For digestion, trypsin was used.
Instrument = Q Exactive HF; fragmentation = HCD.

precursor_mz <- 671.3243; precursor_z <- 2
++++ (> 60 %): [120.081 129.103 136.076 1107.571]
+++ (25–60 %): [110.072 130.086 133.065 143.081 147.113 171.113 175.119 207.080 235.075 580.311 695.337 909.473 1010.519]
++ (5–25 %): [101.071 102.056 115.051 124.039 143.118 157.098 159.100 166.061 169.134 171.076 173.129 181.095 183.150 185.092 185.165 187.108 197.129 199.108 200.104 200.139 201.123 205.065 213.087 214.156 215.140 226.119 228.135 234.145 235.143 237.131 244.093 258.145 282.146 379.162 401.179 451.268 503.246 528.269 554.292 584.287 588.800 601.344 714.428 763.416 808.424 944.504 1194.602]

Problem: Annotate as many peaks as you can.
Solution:
175.12  y(1) +R
451.27  y(3) +IY
580.31  y(4) +E
695.34  y(5) +D
808.42  y(6) +I
909.47  y(7) +T
1010.52  y(8) +T
1107.57  y(9) +P
554.29  y(9)++
1194.60  y(10) +S
235.08  b(2) +M(ox)S
588.80  y(10)-H2O++
171.08  b(2)-CH4SO
207.08  a(2)
528.27  int(PTTID)
102.06  Imm-E
136.08  Imm-Y

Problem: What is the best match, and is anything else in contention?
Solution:
#1 M(ox)SPTTIDEIYR | 0.99

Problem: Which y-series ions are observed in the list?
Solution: y1, y3, y4, y5, y6, y7, y8, y9 and y10.

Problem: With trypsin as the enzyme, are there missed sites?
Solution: No site was missed.

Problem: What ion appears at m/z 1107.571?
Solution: m/z: 1107.571 | Ion: y(9) | Description: the last 9 residues (PTTIDEIYR), charge 1+